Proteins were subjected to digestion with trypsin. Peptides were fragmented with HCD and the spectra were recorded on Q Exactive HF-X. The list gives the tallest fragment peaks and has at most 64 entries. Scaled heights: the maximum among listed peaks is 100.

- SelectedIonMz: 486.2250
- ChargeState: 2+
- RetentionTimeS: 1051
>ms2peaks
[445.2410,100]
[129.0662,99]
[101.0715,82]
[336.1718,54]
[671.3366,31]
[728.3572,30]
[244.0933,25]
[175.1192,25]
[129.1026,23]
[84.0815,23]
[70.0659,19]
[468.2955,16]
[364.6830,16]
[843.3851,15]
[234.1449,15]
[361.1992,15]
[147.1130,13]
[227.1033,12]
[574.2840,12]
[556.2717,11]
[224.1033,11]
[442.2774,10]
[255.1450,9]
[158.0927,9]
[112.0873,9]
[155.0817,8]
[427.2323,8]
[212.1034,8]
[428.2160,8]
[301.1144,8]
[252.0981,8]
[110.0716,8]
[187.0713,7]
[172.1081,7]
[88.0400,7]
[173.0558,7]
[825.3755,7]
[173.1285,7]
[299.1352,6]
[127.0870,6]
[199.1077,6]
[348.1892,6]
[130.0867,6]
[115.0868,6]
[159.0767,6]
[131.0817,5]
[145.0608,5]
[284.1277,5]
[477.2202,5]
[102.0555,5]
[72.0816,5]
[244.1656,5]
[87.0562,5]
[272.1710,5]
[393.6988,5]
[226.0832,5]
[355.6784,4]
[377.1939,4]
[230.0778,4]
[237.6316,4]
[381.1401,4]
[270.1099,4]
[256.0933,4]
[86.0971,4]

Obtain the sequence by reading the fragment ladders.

With a charge of 2+, the precursor at m/z 486.2250 amounts to 970.435 Da as a neutral molecule.

y series | from C-terminus | start H2O + H+ (19.018):
y1 147.1130: +128.0952 = K
y2 234.1449: +87.0319 = S
y3 348.1892: +114.0443 = N
y4 445.2410: +97.0518 = P
y5 574.2840: +129.0430 = E
y6 671.3366: +97.0526 = P
y7 728.3572: +57.0206 = G
y8 843.3851: +115.0279 = D
How far from the last y ion to MH+? 128.06 = a mass that would fit Q, or A + G

b fragments, read from the N-terminus, starting with one proton (1.007):
b? 129.0662: +128.0589 = a mass that would fit Q, or A + G
b? 244.0933: +115.0271 = D
b? 301.1144: +57.0211 = G

Putting the steps together: [128.0589 Da]DGPEPNSK. This is not a full sequence.

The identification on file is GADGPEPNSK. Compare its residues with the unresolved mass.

The gap of 128.0589 is GA, calculated 128.059.
The peptide's calculated mass is 970.436 Da.

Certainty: 99%
Fragment annotation:
* 70.0659 = immonium P
* 84.0815 = immonium K-NH3
* 87.0562 = immonium N
* 88.0400 = immonium D
* 101.0715 = a2
* 102.0555 = immonium E
* 127.0870 = int. GP-CO
* 129.0662 = b2
* 129.1026 = y1-H2O
* 130.0867 = y1-NH3
* 145.0608 = int. DG-CO
* 147.1130 = y1
* 155.0817 = int. GP
* 159.0767 = int. AD-CO
* 173.0558 = int. DG
* 187.0713 = int. AD
* 199.1077 = int. PE-CO
* 212.1034 = int. PN
* 226.0832 = b3-H2O
* 227.1033 = int. PE
* 234.1449 = y2
* 244.0933 = b3
* 270.1099 = int. DGP
* 299.1352 = int. PNS
* 301.1144 = b4
* 336.1718 = y6++
* 348.1892 = y3
* 355.6784 = y7-H2O++
* 364.6830 = y7++
* 427.2323 = y4-H2O
* 428.2160 = y4-NH3
* 445.2410 = y4
* 477.2202 = p-H2O++
* 556.2717 = y5-H2O
* 574.2840 = y5
* 671.3366 = y6
* 728.3572 = y7
* 825.3755 = y8-H2O
* 843.3851 = y8